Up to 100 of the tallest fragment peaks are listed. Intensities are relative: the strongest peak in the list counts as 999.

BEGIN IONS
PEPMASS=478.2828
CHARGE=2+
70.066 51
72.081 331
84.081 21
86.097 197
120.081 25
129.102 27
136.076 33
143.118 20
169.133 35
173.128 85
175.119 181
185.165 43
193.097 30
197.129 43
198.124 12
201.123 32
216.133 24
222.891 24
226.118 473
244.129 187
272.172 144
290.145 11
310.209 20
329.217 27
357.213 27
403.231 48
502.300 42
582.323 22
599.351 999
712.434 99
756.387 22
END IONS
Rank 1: GSVLPVLDR
Estimated probability: 99%
Also possible: none
Mods: none
Chemical formula: C42H74N12O13
Matched intensity: 84%
From protein: PH domain-containing protein (BJF96_g2798, A0A2J8E8X4)
Residues: 121-129
Measured neutral mass: 954.551 Da
Residues the ladder does not order: G1-V3
Fragment ions: y1 = 175.119, y2 = 290.145, y3 = 403.231, y4 = 502.300, y5 = 599.351, y6 = 712.434, b3 = 244.129, b4 = 357.213, y5-NH3 = 582.323, b3-H2O = 226.118, a3 = 216.133, a4 = 329.217, internal PV-CO = 169.133, internal PV = 197.129, immonium P = 70.066, immonium V = 72.081, immonium L/I = 86.097

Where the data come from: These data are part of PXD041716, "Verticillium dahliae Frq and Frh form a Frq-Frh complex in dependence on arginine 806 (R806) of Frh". Taxonomy: Verticillium dahliae JR2. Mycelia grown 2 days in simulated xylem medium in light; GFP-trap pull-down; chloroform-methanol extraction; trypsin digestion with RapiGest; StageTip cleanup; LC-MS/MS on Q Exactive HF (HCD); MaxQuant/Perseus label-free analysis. The sample: strain: JR2; material: mycelium; medium: simulated xylem medium; time: 2 days; extract: GFP pull-down eluate. The peptides result from digestion with trypsin. MS used: Q Exactive HF. Where isotope peaks gave a fragment's charge, it was converted to its singly charged m/z.